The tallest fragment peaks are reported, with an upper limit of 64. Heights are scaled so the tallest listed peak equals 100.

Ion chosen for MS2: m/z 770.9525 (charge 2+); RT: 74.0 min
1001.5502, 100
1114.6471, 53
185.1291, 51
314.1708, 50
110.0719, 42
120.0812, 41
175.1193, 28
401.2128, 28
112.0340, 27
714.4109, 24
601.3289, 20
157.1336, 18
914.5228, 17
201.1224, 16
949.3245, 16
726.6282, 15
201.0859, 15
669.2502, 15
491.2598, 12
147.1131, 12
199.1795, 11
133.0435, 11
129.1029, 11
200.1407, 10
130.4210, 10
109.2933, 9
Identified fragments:
157.1336 → a2
175.1193 → y1
185.1291 → b2
201.0859 → internal-AE
201.1224 → internal-LS
314.1708 → b3
401.2128 → y3
601.3289 → y5
714.4109 → b7
914.5228 → y8
1001.5502 → y9
1114.6471 → y10
Match: LAELLSSLLSIPER
Estimated confidence: almost certain, 99%
Matched intensity: 64%
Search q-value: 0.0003
Observed mass: 1539.890 Da
Order not fixed by the main ion series: L1-A2, S10-I11, P12-E13

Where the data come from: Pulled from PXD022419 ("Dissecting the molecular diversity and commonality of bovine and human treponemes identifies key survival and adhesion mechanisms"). Sample details: organism: Treponema pedis; material: cell pellet. Digestion: trypsin. The instrument in this experiment was Q Exactive.